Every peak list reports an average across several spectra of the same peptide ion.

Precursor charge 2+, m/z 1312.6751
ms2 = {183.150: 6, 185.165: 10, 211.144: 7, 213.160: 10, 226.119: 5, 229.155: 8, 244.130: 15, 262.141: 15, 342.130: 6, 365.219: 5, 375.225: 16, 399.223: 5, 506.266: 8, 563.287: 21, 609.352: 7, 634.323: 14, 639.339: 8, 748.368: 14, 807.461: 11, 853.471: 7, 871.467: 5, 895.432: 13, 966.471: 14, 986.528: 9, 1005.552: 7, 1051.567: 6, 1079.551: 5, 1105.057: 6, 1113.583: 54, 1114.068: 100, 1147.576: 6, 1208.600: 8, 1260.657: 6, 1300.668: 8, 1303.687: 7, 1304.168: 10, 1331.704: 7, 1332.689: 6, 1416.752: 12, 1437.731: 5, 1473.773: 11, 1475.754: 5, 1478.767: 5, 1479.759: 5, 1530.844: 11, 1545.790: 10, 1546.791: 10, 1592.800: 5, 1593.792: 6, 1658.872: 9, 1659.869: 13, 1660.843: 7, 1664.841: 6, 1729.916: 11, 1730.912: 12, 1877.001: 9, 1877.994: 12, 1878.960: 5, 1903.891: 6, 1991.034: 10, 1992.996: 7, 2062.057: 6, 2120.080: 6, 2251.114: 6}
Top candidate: LVADPLLFERFDEIAFNAGMLDK [0.99]
PTMs: none | Molecular formula: C121H186N28O35S | Matched intensity: 70% | Source protein: Multifunctional Ser/Thr-tRNA deacylase ProXp-y (proXp-y, P64483) | Residues: 121-143 | Stretches of unproven order: L1-V2, A3-D4, P5-L6, L7-D12, D22-K23
What each peak is: {"int. PL-CO": 183.150, "a2+": 185.165, "int. PL": 211.144, "b2+": 213.160, "y2-H2O+": 244.130, "y2+": 262.141, "y3+": 375.225, "b4+": 399.223, "y4+": 506.266, "y5+": 563.287, "b6+": 609.352, "y6+": 634.323, "y7+": 748.368, "y8+": 895.432, "y9+": 966.471, "y10+": 1079.551, "y19-NH3++": 1105.057, "y19++": 1113.583, "y19++ isotope": 1114.068, "y11+": 1208.600, "p-H2O++": 1303.687, "p-NH3++": 1304.168, "b12+": 1416.752, "b13+": 1545.790, "b13+ isotope": 1546.791, "b14+": 1658.872, "b14+ isotope": 1659.869, "b15+": 1729.916, "b15+ isotope": 1730.912, "b16+": 1877.001, "b16+ isotope": 1877.994, "b17+": 1991.034, "b18+": 2062.057}

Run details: This one is from Escherichia coli. Fragmentation was carried out by HCD.